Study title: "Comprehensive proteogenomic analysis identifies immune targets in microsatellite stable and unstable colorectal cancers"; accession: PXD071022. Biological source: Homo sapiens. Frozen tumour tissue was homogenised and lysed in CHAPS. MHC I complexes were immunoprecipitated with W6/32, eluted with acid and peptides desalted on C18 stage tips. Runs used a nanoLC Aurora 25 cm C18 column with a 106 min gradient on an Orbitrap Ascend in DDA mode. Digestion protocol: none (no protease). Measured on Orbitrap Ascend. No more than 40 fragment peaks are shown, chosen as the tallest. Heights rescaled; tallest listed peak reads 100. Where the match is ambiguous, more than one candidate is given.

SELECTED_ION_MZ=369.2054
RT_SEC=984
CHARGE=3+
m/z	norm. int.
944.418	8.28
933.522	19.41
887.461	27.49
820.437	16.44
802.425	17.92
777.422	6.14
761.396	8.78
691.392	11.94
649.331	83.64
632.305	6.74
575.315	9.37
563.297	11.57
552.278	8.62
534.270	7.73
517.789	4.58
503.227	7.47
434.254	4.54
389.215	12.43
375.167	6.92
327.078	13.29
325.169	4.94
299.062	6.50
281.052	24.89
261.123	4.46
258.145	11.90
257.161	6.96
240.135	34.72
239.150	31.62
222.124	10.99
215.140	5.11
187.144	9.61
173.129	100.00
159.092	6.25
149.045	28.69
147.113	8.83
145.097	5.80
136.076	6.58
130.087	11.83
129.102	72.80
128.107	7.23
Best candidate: SIQKPYNQK
How sure: 99%
Chemical formula: C49H80N14O15
Calculated mass: 1104.5928 Da
Error: +1.5 ppm
Bonds covered: 5 of 8
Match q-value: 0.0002
Source protein: Plasma membrane calcium-transporting ATPase 4 (ATP2B4, P23634)
Location: 1153-1161
Species: Homo sapiens
Residues whose order the peaks leave open: S1-Q3, N7-Q8
What each peak is: 173.129 a2; 649.331 y5; 129.102 y1-18; 389.215 y3; 258.145 y2-17; 130.087 y1-17; 147.113 y1; 552.278 y4; 534.270 y4-18; 503.227 int(PYNQ); 257.161 y2-18; 375.167 int(PYN); 632.305 y5-17; 136.076 imm(Y); 777.422 y6; 325.169 y5^2